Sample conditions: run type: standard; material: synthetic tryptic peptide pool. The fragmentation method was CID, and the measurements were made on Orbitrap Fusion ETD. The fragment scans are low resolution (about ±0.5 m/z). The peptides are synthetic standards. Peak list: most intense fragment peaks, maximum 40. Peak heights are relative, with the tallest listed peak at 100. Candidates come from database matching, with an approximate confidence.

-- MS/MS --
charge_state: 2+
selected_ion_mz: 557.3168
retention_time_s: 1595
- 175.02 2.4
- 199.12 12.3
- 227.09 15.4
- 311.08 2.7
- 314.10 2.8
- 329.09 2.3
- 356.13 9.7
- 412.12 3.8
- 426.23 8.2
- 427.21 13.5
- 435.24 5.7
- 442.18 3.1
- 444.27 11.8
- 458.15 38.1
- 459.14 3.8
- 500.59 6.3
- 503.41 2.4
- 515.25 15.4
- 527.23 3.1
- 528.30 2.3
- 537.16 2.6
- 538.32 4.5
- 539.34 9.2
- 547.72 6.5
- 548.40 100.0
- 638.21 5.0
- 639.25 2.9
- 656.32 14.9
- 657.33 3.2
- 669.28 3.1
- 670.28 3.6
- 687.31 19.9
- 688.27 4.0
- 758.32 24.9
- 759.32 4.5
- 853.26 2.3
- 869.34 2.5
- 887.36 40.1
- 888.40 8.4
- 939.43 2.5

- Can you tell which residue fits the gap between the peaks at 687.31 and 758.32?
  Observed difference: 71.01. Matching residue: alanine (A). Residue mass: 71.04.

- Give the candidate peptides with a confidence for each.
  * LLEAQTPSVR - confident, 99%

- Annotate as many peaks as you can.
  175.02 = y1; 199.12 = a2; 227.09 = b2; 356.13 = b3; 427.21 = b4; 444.27 = y8++; 458.15 = y4; 459.14 = y4 iso1; 527.23 = a5; 537.16 = b5-H2O; 538.32 = b5-NH3; 548.40 = parent-H2O++; 638.21 = b6-H2O; 656.32 = b6; 657.33 = b6 iso1; 669.28 = y6-H2O; 670.28 = y6-NH3; 687.31 = y6; 688.27 = y6 iso1; 758.32 = y7; 759.32 = y7 iso1; 869.34 = y8-H2O; 887.36 = y8; 888.40 = y8 iso1; 939.43 = b9

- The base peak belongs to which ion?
  Peak m/z 548.40 -> parent-H2O++: the whole peptide after loss of water.

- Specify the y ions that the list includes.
  y1, y4, y6, y7 and y8.